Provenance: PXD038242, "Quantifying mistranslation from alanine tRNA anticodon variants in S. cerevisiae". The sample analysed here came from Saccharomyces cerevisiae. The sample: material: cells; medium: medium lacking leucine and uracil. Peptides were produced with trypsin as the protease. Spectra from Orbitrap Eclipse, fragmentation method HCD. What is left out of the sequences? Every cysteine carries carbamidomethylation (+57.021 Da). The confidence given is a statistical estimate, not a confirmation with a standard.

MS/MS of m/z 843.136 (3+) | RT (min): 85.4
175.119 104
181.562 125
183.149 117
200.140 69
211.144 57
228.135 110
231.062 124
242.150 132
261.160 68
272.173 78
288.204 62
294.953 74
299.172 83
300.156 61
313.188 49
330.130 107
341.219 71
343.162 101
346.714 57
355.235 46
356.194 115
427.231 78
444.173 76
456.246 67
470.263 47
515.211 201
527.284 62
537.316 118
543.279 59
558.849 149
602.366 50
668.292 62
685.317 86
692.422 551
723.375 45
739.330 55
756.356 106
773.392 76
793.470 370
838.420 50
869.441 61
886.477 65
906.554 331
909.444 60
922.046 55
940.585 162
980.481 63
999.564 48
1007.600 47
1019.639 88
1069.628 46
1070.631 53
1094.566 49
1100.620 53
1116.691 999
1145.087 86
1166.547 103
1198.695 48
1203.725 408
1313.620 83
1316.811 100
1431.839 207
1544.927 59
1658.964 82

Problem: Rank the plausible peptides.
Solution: DDVNAK(ac)AINIDLSPILTPAHVIR (prob. 0.99)

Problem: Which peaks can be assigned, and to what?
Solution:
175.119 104 y1
181.562 125 unknown
183.149 117 internal PI-CO
200.140 69 internal IN-CO
211.144 57 internal PI
228.135 110 internal IN
231.062 124 b2
242.150 132 internal AK(ac)
261.160 68 unknown
272.173 78 unknown
288.204 62 y2
294.953 74 unknown
299.172 83 internal AIN
300.156 61 unknown
313.188 49 internal AK(ac)A
330.130 107 b3
341.219 71 internal INI
343.162 101 b6 2+
346.714 57 y6 2+
355.235 46 internal K(ac)AI
356.194 115 internal NAK(ac)
427.231 78 internal NAK(ac)A
444.173 76 b4
456.246 67 internal INID
470.263 47 unknown
515.211 201 b5
527.284 62 unknown
537.316 118 unknown
543.279 59 unknown
558.849 149 y10 2+
602.366 50 y11 2+
668.292 62 b6-NH3
685.317 86 b6
692.422 551 y6
723.375 45 unknown
739.330 55 b7-NH3
756.356 106 b7
773.392 76 unknown
793.470 370 y7
838.420 50 unknown
869.441 61 b8
886.477 65 unknown
906.554 331 y8
909.444 60 unknown
922.046 55 y17 2+
940.585 162 unknown
980.481 63 unknown
999.564 48 unknown
1007.600 47 unknown
1019.639 88 y9
1069.628 46 unknown
1070.631 53 unknown
1094.566 49 unknown
1100.620 53 unknown
1116.691 999 y10
1145.087 86 unknown
1166.547 103 unknown
1198.695 48 unknown
1203.725 408 y11
1313.620 83 unknown
1316.811 100 y12
1431.839 207 y13
1544.927 59 y14
1658.964 82 y15